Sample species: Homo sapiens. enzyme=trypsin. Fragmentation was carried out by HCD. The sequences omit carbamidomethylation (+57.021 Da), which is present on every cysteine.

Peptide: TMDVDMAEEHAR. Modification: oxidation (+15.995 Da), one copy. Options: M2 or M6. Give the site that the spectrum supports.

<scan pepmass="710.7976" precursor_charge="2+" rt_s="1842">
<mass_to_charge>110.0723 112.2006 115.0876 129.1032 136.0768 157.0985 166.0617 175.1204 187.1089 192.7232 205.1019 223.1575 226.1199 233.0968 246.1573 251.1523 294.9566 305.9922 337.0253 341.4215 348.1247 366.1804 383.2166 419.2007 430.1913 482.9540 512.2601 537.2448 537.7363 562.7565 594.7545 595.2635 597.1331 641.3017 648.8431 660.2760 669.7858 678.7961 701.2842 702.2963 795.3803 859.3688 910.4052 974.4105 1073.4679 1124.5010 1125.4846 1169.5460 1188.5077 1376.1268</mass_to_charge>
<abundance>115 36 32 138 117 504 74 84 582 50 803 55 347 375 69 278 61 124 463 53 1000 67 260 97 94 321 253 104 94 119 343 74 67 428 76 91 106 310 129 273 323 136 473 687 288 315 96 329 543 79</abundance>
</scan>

What is seen for b3 at 348.1247, y8 at 974.4105 and y10 at 1188.5077 fits M6 and does not fit M2. site: M6 | peptide: TMDVDM(ox)AEEHAR.

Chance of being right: 0.99
Interpreted peaks: 348.1247 b3, 205.1019 a2, 974.4105 y8, 1188.5077 y10, 910.4052 y8-CH4SO, 641.3017 y5, 233.0968 b2, 594.7545 y10++, 795.3803 y7-CH4SO, 1124.5010 y10-CH4SO, 678.7961 prec-CH4SO++, 1073.4679 y9, 702.2963 prec-NH3++, 383.2166 y3, 512.2601 y4, 859.3688 y7, 562.7565 y10-CH4SO++, 110.0723 immonium H, 537.2448 y9++, 430.1913 y7++, 660.2760 y11++, 175.1204 y1, 246.1573 y2